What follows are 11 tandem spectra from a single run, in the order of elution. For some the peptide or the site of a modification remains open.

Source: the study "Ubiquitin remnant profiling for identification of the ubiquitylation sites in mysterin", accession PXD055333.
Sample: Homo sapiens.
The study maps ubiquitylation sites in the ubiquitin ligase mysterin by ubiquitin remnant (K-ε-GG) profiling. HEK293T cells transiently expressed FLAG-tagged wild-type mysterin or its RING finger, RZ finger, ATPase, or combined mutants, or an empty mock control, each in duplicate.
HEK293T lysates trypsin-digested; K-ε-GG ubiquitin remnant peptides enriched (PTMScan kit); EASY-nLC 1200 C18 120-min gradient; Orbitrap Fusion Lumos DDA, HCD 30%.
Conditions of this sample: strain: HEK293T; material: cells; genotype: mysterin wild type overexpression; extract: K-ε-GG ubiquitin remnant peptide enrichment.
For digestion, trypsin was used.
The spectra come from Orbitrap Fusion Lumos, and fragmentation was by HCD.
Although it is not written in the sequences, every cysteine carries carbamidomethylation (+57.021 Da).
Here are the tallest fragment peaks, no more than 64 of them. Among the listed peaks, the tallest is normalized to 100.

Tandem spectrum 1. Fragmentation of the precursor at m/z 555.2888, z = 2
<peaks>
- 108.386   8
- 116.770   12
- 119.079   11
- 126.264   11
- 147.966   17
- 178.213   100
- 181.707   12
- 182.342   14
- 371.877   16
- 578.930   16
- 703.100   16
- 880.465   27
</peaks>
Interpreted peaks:
880.465 y6
Best candidate: TQK(gg)TAYQR [0.60]

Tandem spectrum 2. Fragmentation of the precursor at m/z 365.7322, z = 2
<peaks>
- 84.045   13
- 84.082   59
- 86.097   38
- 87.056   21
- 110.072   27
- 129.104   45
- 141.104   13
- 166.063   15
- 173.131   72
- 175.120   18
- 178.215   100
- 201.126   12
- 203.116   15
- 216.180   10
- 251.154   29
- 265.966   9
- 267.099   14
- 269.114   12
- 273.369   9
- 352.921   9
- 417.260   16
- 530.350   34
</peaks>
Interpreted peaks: none
Best candidate: none found

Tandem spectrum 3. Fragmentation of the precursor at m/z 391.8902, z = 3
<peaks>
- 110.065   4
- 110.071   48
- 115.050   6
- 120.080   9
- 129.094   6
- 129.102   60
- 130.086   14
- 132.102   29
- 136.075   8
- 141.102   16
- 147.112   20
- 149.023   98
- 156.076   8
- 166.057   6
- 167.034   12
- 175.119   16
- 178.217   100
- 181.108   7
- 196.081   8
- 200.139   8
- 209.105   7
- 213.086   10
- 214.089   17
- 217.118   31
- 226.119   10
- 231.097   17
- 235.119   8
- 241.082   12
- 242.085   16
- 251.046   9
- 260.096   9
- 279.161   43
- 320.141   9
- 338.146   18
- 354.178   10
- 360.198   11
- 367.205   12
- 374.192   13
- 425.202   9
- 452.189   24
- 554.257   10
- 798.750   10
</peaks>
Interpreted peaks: none
Best candidate: unidentified

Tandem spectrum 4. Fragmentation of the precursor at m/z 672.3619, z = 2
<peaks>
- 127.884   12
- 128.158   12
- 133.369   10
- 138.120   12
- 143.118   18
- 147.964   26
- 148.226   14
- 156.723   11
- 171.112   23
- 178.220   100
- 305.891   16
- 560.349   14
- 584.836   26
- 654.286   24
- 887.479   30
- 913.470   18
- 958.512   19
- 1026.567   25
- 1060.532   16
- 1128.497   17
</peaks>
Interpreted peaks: none
Best candidate: unidentified

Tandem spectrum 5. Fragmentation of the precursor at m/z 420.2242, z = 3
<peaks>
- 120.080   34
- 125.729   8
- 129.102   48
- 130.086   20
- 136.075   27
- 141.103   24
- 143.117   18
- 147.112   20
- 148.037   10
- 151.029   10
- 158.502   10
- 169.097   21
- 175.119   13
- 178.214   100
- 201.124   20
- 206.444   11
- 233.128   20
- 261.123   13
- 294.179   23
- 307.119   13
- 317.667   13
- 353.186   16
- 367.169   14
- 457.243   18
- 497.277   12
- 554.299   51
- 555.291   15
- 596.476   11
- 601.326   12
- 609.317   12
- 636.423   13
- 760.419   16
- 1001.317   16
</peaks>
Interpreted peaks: none
Best candidate: none found

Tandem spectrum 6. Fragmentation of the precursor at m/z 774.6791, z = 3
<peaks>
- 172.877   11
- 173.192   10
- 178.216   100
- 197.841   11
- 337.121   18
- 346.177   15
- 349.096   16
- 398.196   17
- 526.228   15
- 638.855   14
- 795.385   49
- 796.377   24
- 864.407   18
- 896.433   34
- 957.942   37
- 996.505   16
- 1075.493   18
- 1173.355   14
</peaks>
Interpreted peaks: none
Best candidate: unknown

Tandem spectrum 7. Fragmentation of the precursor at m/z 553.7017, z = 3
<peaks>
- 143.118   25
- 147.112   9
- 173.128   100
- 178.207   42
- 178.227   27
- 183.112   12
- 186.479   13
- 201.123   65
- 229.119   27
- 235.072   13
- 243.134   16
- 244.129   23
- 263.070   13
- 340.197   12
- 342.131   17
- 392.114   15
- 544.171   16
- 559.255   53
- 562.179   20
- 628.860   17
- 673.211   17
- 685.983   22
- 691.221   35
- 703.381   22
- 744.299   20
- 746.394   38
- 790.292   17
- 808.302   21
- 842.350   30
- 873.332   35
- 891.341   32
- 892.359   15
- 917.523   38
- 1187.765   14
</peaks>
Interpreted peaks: none
Best candidate: no peptide assigned

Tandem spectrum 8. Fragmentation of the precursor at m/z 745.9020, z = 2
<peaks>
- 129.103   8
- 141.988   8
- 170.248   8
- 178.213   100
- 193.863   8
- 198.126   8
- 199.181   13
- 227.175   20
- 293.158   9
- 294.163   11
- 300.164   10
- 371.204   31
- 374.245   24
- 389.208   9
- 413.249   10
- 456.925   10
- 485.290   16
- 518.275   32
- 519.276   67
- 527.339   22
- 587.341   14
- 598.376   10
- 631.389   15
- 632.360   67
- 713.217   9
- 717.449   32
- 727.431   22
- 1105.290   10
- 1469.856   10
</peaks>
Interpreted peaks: none
Best candidate: not identified

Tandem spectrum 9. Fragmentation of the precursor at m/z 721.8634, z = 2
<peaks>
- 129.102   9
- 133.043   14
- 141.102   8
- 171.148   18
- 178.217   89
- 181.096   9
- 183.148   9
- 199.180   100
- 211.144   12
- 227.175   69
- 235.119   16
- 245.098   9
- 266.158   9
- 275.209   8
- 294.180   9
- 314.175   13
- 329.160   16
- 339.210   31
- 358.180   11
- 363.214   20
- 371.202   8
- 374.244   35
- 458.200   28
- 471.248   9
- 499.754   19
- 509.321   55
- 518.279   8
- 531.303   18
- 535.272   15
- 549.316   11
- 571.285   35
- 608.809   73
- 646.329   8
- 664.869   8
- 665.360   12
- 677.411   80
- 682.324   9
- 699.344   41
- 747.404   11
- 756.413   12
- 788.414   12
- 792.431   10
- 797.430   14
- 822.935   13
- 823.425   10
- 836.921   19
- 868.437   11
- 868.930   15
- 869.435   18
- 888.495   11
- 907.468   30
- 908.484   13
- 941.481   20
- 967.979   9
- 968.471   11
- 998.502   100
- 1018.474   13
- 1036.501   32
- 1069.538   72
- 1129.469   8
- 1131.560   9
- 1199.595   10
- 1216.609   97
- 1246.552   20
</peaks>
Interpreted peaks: none
Best candidate: no peptide assigned

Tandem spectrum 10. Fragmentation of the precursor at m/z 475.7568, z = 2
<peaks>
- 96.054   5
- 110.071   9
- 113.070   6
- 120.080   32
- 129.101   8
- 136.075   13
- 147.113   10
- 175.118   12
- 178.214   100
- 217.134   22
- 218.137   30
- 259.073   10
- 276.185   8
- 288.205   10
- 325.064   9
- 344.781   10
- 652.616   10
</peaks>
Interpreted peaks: none
Best candidate: unassigned

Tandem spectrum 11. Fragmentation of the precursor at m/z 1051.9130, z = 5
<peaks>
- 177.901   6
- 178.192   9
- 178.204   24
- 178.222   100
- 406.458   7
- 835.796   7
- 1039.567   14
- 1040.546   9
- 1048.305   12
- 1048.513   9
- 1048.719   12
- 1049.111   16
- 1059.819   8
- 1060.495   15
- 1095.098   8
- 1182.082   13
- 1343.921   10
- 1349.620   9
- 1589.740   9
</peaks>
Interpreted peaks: none
Best candidate: unassigned